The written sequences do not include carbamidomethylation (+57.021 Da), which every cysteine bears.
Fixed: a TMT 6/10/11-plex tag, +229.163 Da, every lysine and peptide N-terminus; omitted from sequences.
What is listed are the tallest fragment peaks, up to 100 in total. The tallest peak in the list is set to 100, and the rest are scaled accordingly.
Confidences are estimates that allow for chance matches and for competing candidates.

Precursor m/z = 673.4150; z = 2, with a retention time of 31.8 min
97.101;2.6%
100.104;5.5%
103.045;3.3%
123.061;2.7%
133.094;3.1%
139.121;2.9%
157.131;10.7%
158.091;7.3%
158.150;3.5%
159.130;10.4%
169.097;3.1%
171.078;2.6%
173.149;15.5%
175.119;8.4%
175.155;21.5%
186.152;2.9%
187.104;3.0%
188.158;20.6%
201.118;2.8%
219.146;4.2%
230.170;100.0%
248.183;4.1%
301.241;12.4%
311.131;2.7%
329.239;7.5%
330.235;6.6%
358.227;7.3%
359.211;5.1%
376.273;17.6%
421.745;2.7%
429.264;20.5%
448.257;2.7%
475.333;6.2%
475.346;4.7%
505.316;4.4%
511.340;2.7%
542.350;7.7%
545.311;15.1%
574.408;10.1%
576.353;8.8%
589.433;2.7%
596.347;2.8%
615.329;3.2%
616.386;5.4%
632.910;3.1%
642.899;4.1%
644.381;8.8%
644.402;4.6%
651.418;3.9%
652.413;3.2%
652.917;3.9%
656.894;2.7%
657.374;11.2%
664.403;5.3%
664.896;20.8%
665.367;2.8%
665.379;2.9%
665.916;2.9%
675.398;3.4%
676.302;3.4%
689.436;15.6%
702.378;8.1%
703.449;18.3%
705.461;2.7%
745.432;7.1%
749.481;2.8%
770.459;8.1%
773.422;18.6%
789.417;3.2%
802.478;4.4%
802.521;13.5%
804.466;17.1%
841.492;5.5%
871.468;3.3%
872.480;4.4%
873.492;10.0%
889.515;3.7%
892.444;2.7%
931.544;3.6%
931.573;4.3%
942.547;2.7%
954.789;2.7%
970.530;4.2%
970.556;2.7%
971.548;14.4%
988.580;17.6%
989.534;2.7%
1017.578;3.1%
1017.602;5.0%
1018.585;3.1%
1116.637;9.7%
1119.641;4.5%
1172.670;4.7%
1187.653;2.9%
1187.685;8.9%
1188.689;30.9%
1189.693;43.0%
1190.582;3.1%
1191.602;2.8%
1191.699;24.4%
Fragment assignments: 376.273 y1; 505.316 y2; 576.353 y3; 689.436 y4; 804.466 y5; 988.580 y7; 358.227 b1; 429.264 b2; 542.350 b3; 657.374 b4; 770.459 b5; 841.492 b6; 970.530 b7; 971.548 y7-NH3; 330.235 a1; 942.547 a7; 664.403 precursor-H2O²⁺; 664.896 precursor-NH3²⁺; 230.170 whole tag
Match: QAIDLAEK [0.90]
Modified residues: only the fixed ones; Explained intensity: 35%; Backbone bonds with an ion: 7 of 7; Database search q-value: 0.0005; Protein: Uncharacterized protein (HaLaN_05236, A0A699YIH2)

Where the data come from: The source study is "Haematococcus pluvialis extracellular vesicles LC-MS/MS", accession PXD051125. Sample conditions: organism: Haematococcus pluvialis; material: extracellular vesicles from culture medium; treatment: high light (350 µmol/m2/s) and sodium acetate (45 mM) stress; extract: exosome protein extraction kit, tryptic peptides; method: TMT labelling, HPLC fractionation, LC-MS/MS. Proteolysis: trypsin.